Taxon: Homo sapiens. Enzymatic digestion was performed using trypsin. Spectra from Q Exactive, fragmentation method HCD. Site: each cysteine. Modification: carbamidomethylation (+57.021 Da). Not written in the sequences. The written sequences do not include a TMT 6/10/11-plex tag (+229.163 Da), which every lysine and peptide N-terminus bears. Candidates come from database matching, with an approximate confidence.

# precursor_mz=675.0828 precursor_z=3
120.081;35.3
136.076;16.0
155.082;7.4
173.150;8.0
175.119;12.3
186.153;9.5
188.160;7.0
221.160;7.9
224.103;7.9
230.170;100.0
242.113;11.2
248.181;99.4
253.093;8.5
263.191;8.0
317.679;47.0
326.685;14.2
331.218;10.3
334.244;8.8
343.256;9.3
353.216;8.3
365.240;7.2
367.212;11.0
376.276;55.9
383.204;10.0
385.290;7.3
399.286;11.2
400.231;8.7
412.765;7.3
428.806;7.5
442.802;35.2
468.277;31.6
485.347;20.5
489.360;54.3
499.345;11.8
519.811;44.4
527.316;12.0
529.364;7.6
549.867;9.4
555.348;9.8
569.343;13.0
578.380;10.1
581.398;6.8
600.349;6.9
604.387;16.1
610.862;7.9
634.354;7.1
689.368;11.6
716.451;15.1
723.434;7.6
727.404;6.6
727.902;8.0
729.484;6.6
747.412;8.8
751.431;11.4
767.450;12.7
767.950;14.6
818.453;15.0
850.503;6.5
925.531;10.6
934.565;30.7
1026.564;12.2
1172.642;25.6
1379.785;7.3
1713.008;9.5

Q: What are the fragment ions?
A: y1+ 376.276 | y2+ 489.360 | y3+ 604.387 | y4+ 767.450 | y7+ 1026.564 | b3++ 399.286 | b4++ 442.802 | b5++ 499.345 | b6++ 549.867 | b7++ 578.380 | b10++ 767.950 | imm Y 136.076 | tag ion 230.170

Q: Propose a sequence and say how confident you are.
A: PKLSITGTYDLK, secure, 99%

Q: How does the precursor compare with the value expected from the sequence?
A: m/z (calc) = 675.0851; error = -3.4 ppm.

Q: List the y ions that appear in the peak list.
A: y1, y2, y3, y4 and y7.

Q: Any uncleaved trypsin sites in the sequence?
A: Count: 1. Location: after K2.

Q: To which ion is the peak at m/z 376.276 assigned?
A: The annotation at m/z 376.276 is y1+, which stands for the last residue (K), charge 1+.